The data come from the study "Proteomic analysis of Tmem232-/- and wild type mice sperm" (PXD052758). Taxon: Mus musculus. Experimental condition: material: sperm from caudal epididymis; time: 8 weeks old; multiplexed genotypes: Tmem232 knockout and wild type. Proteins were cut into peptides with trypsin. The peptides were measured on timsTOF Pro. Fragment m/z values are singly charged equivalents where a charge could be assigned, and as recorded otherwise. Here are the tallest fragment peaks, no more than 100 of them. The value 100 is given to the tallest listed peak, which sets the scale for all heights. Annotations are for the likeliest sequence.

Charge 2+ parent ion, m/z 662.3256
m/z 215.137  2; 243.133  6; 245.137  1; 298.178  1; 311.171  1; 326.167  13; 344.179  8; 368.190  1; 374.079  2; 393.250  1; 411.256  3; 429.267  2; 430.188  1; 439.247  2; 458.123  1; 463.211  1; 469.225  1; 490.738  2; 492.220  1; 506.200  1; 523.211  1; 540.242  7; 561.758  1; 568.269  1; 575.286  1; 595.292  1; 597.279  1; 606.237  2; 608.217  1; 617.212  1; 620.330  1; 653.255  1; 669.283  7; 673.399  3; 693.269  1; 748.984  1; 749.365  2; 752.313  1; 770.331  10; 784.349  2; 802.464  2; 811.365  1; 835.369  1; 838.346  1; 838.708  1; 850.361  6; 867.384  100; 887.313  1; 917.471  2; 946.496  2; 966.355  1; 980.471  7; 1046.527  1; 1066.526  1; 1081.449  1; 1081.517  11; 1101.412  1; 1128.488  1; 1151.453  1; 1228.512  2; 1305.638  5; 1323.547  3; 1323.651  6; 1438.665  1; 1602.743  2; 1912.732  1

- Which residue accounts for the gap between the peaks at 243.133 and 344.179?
  A difference of 101.046 is observed; it matches threonine (T), residue mass 101.048.

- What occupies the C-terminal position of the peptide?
  Arginine, symbol R.

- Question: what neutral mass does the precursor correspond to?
  1322.637 Da, which is the difference m/z − 1.00728 multiplied by 2.

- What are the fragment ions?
  540.242: y4+
669.283: y5+
770.331: y6+
867.384: y7+
980.471: y8+
490.738: y8++
1081.517: y9+
243.133: b2+
344.179: b3+
523.211: y4-NH3+
752.313: y6-H2O+
850.361: y7-NH3+
326.167: b3-H2O+
215.137: a2+
1323.651: p+
606.237: internal PTEYD
693.269: internal PTEYDS

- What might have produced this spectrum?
  * LETLPTEYDSR, 0.99

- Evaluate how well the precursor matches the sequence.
  Calculated m/z 662.3250 implies an error of +0.9 ppm.